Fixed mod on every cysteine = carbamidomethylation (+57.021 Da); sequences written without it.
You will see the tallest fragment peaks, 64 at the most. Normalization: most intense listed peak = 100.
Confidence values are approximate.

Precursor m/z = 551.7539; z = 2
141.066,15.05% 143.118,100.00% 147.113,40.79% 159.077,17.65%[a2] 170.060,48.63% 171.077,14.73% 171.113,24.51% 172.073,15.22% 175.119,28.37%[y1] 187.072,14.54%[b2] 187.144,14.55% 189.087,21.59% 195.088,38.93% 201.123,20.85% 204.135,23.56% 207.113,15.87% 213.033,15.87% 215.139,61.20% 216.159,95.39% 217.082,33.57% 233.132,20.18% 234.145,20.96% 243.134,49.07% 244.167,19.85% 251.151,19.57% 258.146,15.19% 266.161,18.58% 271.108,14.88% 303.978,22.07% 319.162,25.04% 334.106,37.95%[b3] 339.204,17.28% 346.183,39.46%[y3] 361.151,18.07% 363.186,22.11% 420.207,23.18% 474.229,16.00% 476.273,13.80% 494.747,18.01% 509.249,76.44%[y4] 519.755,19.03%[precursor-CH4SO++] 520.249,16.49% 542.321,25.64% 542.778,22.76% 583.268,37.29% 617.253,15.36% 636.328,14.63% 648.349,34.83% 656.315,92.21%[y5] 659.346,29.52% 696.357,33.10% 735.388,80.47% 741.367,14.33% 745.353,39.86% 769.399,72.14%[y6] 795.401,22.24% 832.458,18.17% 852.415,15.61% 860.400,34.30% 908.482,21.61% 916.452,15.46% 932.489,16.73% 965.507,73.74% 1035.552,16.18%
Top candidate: GEM(+15.99)LFYGNR
Confidence: confident
Lower-ranked matches: none
Mods: oxidation on M3 | Backbone bonds with an ion: 6 of 8 | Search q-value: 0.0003 | Protein match: Queuosine 5'-phosphate N-glycosylase/hydrolase (QNG1, Q1JP73) | Precursor neutral mass: 1101.493 Da | Residues whose order the peaks leave open: G1-E2, G7-N8

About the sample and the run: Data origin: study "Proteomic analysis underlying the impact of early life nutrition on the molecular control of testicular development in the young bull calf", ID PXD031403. This sample is of Bos taurus origin. Experimental condition: material: testes parenchyma. Enzyme: trypsin. MS/MS on Q Exactive, fragmentation by HCD.